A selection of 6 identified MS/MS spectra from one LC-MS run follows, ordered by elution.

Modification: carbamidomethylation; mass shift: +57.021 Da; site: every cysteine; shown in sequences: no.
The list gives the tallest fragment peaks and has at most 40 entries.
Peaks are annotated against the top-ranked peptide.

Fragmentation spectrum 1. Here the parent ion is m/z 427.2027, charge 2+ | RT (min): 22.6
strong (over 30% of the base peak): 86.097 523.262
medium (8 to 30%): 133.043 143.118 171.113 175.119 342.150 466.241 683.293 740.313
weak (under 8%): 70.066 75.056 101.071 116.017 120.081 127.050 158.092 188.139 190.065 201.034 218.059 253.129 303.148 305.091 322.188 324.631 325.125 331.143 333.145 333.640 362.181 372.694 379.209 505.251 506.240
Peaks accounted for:
y1	175.119
y2	322.188
y3	379.209
y4	466.241
y5	523.262
y6	683.293
y6^2	342.150
y7	740.313
b2	171.113
b3	331.143
y1-17	158.092
y3-17	362.181
y5-18	505.251
y5-17	506.240
y5-18^2	253.129
y6-18^2	333.145
y6-17^2	333.640
a2	143.118
a3	303.148
internal GC-28	190.065
internal GC	218.059
internal CGS	305.091
Imm-L/I	86.097
Imm-F	120.081
Imm-C(cam)	133.043
Proposed peptides:
1. LGCGSGFR - 0.99
Mods: only the fixed ones; Calculated mass: 852.3912 Da; Share of listed intensity explained: 92%; Measured neutral mass: 852.391 Da

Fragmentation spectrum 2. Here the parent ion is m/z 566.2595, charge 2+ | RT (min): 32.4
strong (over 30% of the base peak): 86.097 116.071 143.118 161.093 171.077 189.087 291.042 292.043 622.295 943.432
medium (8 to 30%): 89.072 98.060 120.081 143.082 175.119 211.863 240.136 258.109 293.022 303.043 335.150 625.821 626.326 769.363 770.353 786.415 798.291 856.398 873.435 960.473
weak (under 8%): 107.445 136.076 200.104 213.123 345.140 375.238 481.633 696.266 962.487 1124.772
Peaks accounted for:
y1	175.119
y3	375.238
y5	622.295
y6	769.363
y7	856.398
y8	943.432
b2	189.087
b2-18	171.077
b3-18	258.109
b4-18	345.140
a2	161.093
Imm-L/I	86.097
Imm-F	120.081
Proposed peptides:
1. STSSFSCLSR - 0.95
Mods: only the fixed ones; Calculated mass: 1130.5026 Da; Share of listed intensity explained: 39%; Measured neutral mass: 1130.504 Da

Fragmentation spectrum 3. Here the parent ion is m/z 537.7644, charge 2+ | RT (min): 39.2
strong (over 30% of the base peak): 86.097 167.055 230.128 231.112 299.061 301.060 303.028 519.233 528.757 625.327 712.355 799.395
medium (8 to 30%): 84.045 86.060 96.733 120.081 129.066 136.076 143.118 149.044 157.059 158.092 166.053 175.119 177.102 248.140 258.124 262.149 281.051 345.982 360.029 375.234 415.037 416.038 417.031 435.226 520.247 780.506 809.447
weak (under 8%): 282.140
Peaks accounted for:
y1	175.119
y2	262.149
y3	375.234
y5	625.327
y6	712.355
y7	799.395
y1-17	158.092
b2-18	258.124
a2	248.140
parent-18^2	528.757
Imm-Q-17	84.045
Imm-L/I	86.097
Imm-F	120.081
Imm-Y	136.076
Proposed peptides:
1. QFSSSYLSR - 0.95
Mods: none; Calculated mass: 1073.5142 Da; Share of listed intensity explained: 43%; Measured neutral mass: 1073.514 Da

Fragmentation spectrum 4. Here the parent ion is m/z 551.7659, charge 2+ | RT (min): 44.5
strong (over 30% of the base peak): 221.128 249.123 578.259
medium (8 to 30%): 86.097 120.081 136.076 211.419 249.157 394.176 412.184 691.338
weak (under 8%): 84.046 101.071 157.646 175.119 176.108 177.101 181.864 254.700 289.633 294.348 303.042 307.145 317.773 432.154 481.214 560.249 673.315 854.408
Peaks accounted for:
y2	307.145
y3	394.176
y5	578.259
y5^2	289.633
y6	691.338
y7	854.408
b2	249.123
b3	412.184
y5-18	560.249
a2	221.128
internal PSSC	432.154
Imm-L/I	86.097
Imm-F	120.081
Imm-Y	136.076
Proposed peptides:
1. TFYIPSSCK - 0.99
Mods: only the fixed ones; Calculated mass: 1101.5165 Da; Share of listed intensity explained: 83%; Measured neutral mass: 1101.517 Da

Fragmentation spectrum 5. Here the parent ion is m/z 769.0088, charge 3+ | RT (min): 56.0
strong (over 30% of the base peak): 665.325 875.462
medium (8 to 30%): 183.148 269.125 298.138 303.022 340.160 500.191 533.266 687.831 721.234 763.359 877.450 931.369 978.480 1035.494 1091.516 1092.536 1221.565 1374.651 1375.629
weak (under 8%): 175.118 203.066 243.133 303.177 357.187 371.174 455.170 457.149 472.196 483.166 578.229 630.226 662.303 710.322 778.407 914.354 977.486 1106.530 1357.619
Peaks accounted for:
y1	175.118
y5	665.325
y6	778.407
y7	875.462
y8	1035.494
y9	1106.530
y12	1374.651
y12^2	687.831
b6	721.234
b8	931.369
y12-17	1357.619
b8-17	914.354
internal PGN	269.125
internal PGNA	340.160
internal CPL	371.174
internal PGNAC	500.191
Proposed peptides:
1. SCQQGCPLPGNACPLPTYER - 0.90
Mods: only the fixed ones; Calculated mass: 2304.0086 Da; Share of listed intensity explained: 59%; Measured neutral mass: 2304.005 Da

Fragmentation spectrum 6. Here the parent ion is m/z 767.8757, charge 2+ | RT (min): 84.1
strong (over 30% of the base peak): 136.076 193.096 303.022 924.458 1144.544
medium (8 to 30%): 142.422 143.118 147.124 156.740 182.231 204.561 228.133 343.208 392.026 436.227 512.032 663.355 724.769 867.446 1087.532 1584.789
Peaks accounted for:
y4	436.227
y7	663.355
y9	867.446
y10	924.458
y11	1087.532
y12	1144.544
b3	228.133
a2	143.118
Imm-Y	136.076
Proposed peptides:
1. GLGYGYGGFGGLGFGR - 0.90
Mods: none; Calculated mass: 1533.7365 Da; Share of listed intensity explained: 58%; Measured neutral mass: 1533.737 Da

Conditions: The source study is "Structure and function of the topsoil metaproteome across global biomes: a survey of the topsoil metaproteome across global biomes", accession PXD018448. One composite topsoil sample per location was analysed. The sample: organism: soil microbial community; material: topsoil (0-10 cm, composite); extract: SDS boiling extraction, in-gel tryptic digest. The proteins were cleaved with trypsin. Instrument: Q Exactive, HCD.